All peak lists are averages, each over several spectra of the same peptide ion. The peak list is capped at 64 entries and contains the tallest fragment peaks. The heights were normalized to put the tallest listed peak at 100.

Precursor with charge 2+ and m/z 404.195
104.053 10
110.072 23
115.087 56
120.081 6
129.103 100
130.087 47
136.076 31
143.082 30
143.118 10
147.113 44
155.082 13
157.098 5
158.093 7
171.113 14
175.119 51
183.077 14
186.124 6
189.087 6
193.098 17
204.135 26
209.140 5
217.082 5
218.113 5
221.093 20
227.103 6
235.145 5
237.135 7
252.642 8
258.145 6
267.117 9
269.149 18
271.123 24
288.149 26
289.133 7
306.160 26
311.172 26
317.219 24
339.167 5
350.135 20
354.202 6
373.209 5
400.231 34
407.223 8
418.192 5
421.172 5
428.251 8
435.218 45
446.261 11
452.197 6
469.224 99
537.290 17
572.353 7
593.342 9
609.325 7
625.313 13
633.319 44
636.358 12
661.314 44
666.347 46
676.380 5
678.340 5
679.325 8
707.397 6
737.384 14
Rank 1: E[Glu->pyro-Glu]AGVYMR (0.99)
Formula: C35H54N10O10S
Matched intensity: 28%
Taxon: Escherichia coli
Residues whose order the peaks leave open: E1-A2, G3-V4
Interpreted peaks:
mz,ion
104.05,M immonium
136.08,Y immonium
155.08,a2
158.09,y1-17
175.12,y1
183.08,b2
288.15,y2-18
289.13,y2-17
306.16,y2
311.17,a4
339.17,b4
452.20,y3-17
469.22,y3
625.31,y5
679.33,y6-17

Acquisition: Sample source (organism): Escherichia coli. Fragmentation = HCD.